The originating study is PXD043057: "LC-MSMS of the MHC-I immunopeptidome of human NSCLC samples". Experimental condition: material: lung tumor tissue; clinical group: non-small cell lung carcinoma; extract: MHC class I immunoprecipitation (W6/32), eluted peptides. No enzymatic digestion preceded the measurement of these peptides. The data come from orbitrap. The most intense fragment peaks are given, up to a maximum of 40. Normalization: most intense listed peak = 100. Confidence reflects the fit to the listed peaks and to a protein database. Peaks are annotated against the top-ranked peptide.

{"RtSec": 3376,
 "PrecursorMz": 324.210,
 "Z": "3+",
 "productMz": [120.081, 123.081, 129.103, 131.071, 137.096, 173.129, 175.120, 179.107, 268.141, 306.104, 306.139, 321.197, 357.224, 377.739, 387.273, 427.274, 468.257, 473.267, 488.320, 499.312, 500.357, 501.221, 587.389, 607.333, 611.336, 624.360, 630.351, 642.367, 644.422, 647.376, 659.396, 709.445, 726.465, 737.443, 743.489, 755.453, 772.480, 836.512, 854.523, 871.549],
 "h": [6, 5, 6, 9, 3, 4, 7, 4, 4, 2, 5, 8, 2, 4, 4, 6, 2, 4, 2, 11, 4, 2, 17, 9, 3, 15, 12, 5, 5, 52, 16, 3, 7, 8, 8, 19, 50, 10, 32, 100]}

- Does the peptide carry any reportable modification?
  Modifications to report: none.

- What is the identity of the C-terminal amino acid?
  The residue is valine (V).

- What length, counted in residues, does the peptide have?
  The peptide is 8 residues long.

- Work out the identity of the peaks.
  m/z 387.273: y3
m/z 500.357: y4
m/z 587.389: y5
m/z 743.489: y6
m/z 871.549: y7
m/z 427.274: b7++
m/z 726.465: y6-NH3
m/z 854.523: y7-NH3
m/z 836.512: b7-NH3
m/z 357.224: internal RSI

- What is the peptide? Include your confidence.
  VQRSIRLV (0.99)